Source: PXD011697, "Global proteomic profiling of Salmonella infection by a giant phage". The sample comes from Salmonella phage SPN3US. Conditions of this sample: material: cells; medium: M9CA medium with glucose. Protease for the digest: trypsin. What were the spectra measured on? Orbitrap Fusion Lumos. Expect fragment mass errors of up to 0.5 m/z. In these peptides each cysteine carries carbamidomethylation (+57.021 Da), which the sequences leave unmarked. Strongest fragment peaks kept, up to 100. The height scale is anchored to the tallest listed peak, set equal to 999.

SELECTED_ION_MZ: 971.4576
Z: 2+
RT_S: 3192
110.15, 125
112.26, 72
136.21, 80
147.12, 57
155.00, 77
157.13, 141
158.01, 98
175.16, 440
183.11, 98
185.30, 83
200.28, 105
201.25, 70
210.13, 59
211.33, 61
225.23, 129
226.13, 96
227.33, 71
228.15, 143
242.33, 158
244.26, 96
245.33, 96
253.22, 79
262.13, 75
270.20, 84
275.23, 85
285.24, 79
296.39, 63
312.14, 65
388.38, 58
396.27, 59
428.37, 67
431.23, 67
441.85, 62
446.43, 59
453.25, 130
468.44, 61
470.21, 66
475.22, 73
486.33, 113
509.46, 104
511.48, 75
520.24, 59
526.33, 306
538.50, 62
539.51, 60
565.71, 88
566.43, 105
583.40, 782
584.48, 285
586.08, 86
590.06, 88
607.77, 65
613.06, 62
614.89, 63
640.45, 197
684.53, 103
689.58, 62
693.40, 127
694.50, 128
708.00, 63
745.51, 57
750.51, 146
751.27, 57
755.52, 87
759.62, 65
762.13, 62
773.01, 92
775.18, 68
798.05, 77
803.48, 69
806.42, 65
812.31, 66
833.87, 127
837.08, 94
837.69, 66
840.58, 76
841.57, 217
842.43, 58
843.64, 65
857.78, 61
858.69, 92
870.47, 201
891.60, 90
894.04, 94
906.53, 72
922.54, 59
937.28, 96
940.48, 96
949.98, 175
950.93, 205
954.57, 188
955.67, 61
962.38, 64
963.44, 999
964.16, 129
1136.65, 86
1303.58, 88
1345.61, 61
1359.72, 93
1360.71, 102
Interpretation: RLPTDFNEGASNNTYSR [0.99]
PTMs: none
Elemental formula: C81H124N26O30
Mass error: +1.5 ppm
Backbone bonds with an ion: 8 of 16
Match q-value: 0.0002
Precursor neutral mass: 1940.901 Da
Assigned peaks: imm Y (136.21) | y1-H2O (157.13) | y1 (175.16) | a2 (242.33) | y2-H2O (244.26) | b2-NH3 (253.22) | y2 (262.13) | b2 (270.20) | b4 (468.44) | y4 (526.33) | b5-NH3 (566.43) | b5 (583.40) | b5 M+1 (584.48) | y5 (640.45) | y15²⁺ (837.08) | y7 (841.57) | y7 M+1 (842.43) | precursor-NH3²⁺ (963.44) | y12 (1359.72)